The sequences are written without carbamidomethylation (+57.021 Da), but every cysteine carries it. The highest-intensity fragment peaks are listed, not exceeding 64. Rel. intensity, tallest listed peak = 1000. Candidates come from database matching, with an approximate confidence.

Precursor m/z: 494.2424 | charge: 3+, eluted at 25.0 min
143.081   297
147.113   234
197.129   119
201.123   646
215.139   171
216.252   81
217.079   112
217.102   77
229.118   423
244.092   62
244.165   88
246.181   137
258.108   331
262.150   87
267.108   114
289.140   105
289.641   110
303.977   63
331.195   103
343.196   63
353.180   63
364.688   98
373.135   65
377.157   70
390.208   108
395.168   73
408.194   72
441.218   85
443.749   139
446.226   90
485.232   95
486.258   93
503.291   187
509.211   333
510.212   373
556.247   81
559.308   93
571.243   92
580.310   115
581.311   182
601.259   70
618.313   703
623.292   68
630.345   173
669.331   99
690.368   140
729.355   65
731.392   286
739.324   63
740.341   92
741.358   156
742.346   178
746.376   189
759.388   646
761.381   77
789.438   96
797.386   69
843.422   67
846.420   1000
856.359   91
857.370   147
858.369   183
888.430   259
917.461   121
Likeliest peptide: HSSTSALQLDHER (prob. 0.90)
Backbone bonds with an ion: 5 of 12 | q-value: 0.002 | Protein: Thyroid hormone receptor interactor 11 (TRIP11, A0A3Q1MQ84) | Protein's organism: Bos taurus | Neutral mass: 1479.705 Da | Residues the ladder does not order: H1-A6, H11-R13
Fragment annotation:
143.081   297 unassigned
147.113   234 unassigned
197.129   119 unassigned
201.123   646 unassigned
215.139   171 unassigned
216.252   81 unassigned
217.079   112 unassigned
217.102   77 unassigned
229.118   423 unassigned
244.092   62 unassigned
244.165   88 unassigned
246.181   137 unassigned
258.108   331 unassigned
262.150   87 unassigned
267.108   114 unassigned
289.140   105 unassigned
289.641   110 unassigned
303.977   63 unassigned
331.195   103 unassigned
343.196   63 unassigned
353.180   63 unassigned
364.688   98 unassigned
373.135   65 unassigned
377.157   70 unassigned
390.208   108 unassigned
395.168   73 b4-H2O
408.194   72 unassigned
441.218   85 y3
443.749   139 unassigned
446.226   90 unassigned
485.232   95 unassigned
486.258   93 unassigned
503.291   187 unassigned
509.211   333 unassigned
510.212   373 unassigned
556.247   81 y4
559.308   93 unassigned
571.243   92 b6
580.310   115 unassigned
581.311   182 unassigned
601.259   70 unassigned
618.313   703 unassigned
623.292   68 unassigned
630.345   173 unassigned
669.331   99 y5
690.368   140 unassigned
729.355   65 unassigned
731.392   286 unassigned
739.324   63 unassigned
740.341   92 unassigned
741.358   156 unassigned
742.346   178 unassigned
746.376   189 unassigned
759.388   646 unassigned
761.381   77 unassigned
789.438   96 unassigned
797.386   69 y6
843.422   67 unassigned
846.420   1000 unassigned
856.359   91 unassigned
857.370   147 unassigned
858.369   183 unassigned
888.430   259 unassigned
917.461   121 unassigned

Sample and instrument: Organism of origin: Bos taurus. The sample: material: testes parenchyma. The digestion used trypsin. Instrument = Q Exactive; fragmentation = HCD.